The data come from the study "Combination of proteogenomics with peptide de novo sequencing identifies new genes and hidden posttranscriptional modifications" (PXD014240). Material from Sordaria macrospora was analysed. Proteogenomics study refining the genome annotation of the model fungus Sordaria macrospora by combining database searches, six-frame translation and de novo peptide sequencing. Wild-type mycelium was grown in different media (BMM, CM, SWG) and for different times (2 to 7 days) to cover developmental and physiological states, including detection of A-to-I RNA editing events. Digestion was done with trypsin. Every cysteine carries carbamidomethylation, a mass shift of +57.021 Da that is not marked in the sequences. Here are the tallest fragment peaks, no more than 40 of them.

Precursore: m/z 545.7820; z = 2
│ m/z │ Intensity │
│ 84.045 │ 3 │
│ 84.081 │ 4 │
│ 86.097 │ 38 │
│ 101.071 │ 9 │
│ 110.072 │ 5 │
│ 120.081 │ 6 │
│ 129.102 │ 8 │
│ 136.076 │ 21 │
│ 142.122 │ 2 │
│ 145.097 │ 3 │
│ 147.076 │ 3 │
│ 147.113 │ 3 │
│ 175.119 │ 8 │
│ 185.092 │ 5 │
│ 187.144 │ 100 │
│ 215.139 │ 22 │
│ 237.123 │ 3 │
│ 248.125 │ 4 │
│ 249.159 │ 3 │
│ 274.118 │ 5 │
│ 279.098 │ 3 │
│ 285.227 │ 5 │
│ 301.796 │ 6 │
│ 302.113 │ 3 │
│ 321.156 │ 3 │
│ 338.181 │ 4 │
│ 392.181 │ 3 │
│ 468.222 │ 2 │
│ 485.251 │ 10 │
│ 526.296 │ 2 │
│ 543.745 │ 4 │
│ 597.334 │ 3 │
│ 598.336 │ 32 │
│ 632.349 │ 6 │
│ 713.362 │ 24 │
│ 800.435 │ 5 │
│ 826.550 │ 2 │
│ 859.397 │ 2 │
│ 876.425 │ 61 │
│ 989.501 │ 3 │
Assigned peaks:
* 86.097 = immonium L/I
* 120.081 = immonium F
* 136.076 = immonium Y
* 175.119 = y1+
* 187.144 = a2+
* 215.139 = b2+
* 279.098 = YD internal
* 321.156 = y2-NH3+
* 338.181 = y2+
* 392.181 = LYD internal
* 468.222 = y3-NH3+
* 485.251 = y3+
* 598.336 = y4+
* 713.362 = y5+
* 859.397 = y6-NH3+
* 876.425 = y6+
* 989.501 = y7+
Shortlist:
- TLYDLFYR	99%
Elemental formula: C53H75N11O14
Calculated mass: 1089.5495 Da
Share of listed intensity explained: 79%
Backbone bonds with an ion: 7 of 7
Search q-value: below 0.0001
Measured neutral mass: 1089.549 Da
Order taken from the database: none